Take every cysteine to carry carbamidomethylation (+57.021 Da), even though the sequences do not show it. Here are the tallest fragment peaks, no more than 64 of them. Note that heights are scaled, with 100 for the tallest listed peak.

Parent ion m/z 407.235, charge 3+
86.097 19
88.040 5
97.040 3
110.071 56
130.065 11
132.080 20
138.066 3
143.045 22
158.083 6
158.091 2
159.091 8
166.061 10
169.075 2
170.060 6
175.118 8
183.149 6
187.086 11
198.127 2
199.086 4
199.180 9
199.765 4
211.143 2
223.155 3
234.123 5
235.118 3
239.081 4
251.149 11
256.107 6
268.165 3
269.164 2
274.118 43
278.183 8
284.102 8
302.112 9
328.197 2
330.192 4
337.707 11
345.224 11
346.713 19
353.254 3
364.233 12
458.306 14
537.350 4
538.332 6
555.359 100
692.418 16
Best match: DWLIHPLGIR 0.99
Calculated monoisotopic mass: 1218.6873 Da | Matched intensity: 71% | Observed mass: 1218.683 Da | Order not shown by the fragments: D1-W2, G8-I9
Annotated peaks:
86.097 19 imm L/I
88.040 5 a(1)
97.040 3 unknown
110.071 56 imm H
130.065 11 unknown
132.080 20 unknown
138.066 3 unknown
143.045 22 unknown
158.083 6 unknown
158.091 2 y(1)-NH3
159.091 8 imm W
166.061 10 unknown
169.075 2 unknown
170.060 6 unknown
175.118 8 y(1)
183.149 6 internal PL-CO
187.086 11 unknown
198.127 2 unknown
199.086 4 unknown
199.180 9 unknown
199.765 4 unknown
211.143 2 internal PL
223.155 3 internal IH-CO
234.123 5 unknown
235.118 3 internal HP
239.081 4 unknown
251.149 11 internal IH
256.107 6 unknown
268.165 3 internal PLG
269.164 2 unknown
274.118 43 a(2)
278.183 8 y(5)(2+)
284.102 8 b(2)-H2O
302.112 9 b(2)
328.197 2 y(3)-NH3
330.192 4 unknown
337.707 11 unknown
345.224 11 y(3)
346.713 19 y(6)(2+)
353.254 3 unknown
364.233 12 internal LIH
458.306 14 y(4)
537.350 4 unknown
538.332 6 y(5)-NH3
555.359 100 y(5)
692.418 16 y(6)

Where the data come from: The sample originates from Bos taurus. Recorded for this sample: strain: TBL20 (BL20 infected with Theileria annulata Hissar); material: extracellular vesicles from culture supernatant; treatment: Theileria annulata infection; time: 12 hours conditioning; medium: RPMI with 20% EV-depleted fetal calf serum; extract: ultracentrifugation EV pellet, tryptic digest. The proteins had been digested by trypsin. What were the spectra measured on? Q Exactive.